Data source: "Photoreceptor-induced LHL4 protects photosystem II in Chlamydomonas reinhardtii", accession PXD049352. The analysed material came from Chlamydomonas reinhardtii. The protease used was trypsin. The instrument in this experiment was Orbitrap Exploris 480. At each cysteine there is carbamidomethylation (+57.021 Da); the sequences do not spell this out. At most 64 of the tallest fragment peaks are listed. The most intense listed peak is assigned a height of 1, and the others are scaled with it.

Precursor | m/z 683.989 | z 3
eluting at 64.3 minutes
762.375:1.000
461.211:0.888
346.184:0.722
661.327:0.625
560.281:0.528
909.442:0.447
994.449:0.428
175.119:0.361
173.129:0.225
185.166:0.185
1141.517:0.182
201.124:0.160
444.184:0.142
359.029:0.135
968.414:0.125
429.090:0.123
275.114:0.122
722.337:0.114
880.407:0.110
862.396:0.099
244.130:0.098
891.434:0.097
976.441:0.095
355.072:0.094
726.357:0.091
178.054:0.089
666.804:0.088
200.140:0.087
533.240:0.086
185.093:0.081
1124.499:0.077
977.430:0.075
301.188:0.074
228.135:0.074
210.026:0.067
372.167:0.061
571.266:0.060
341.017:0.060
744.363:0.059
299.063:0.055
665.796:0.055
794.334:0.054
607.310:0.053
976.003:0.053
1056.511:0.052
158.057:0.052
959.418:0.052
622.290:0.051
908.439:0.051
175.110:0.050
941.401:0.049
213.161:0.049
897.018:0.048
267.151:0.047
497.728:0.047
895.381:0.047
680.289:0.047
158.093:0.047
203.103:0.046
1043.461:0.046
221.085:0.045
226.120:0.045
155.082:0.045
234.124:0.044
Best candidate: VTDKYDGTNFFTTVN[+0.9840]GNR
Probability correct: 0.95
Modifications: deamidation on N15 | Chemical formula: C89H132N24O32 | Monoisotopic mass: 2048.9439 Da | Share of listed intensity explained: 73% | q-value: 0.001 | From protein: Uncharacterized protein (CHLRE_17g712400v5, A0A2K3CPQ6) | Location: 224-241 | Species: Chlamydomonas reinhardtii | Order not shown by the fragments: V1-T2, D3-Y5, G7-T8, G16-N17
Assigned peaks:
m/z 762.375: y7
m/z 461.211: y4
m/z 346.184: y3
m/z 661.327: y6
m/z 560.281: y5
m/z 909.442: y8
m/z 994.449: b9
m/z 175.119: y1
m/z 173.129: a2
m/z 1141.517: b10
m/z 201.124: b2
m/z 444.184: y4-NH3
m/z 722.337: b6
m/z 880.407: b8
m/z 862.396: b8-H2O
m/z 244.130: internal DK
m/z 891.434: y8-H2O
m/z 976.441: b9-H2O
m/z 185.093: internal TT-H2O
m/z 1124.499: b10-NH3
m/z 977.430: b9-NH3
m/z 571.266: b10++
m/z 744.363: y7-H2O
m/z 607.310: b5
m/z 1056.511: y9
m/z 497.728: b9++
m/z 158.093: y1-NH3
m/z 203.103: internal TT